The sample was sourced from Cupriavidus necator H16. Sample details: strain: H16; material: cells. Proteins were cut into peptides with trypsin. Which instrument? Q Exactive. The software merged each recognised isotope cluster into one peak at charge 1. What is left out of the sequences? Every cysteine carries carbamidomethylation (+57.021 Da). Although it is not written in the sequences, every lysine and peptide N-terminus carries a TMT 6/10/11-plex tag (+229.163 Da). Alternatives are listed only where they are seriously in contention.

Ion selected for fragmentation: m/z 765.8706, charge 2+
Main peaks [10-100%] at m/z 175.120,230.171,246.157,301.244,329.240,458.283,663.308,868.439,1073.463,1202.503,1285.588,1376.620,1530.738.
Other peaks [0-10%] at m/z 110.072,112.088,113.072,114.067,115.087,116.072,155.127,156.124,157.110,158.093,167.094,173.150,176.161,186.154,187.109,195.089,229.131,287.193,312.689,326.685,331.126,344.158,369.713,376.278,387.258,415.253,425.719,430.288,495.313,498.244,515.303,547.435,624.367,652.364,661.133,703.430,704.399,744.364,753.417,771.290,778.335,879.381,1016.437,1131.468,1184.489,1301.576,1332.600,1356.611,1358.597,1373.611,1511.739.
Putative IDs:
1. VEGHTDSTGGDAR (very strong, 99%)
Modifications: only the fixed ones | Elemental formula: C58[13C]4H100N19[15N]O25 | Monoisotopic mass: 1529.7273 Da | Mass error: -0.4 ppm | Share of listed intensity explained: 79% | Bond coverage: 8 of 12 | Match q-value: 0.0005
Matched peaks: 246.157: y2; 1530.738: precursor; 230.171: cleaved tag; 663.308: y7; 175.120: y1; 1285.588: b11; 868.439: b6; 458.283: b2; 329.240: b1; 301.244: a1; 1073.463: y11; 1202.503: y12; 515.303: b3; 652.364: b4; 158.093: y1-NH3; 229.131: y2-NH3; 430.288: a2; 624.367: a4; 879.381: y9; 110.072: immonium H; 112.088: immonium R-NH3; 778.335: y8; 425.719: b6-H2O²⁺; 167.094: int. GH-CO; 157.110: y1-H2O; 344.158: y3-NH3; 1016.437: y10; 753.417: b5; 195.089: int. GH; 331.126: int. TGGD; 1184.489: y12-H2O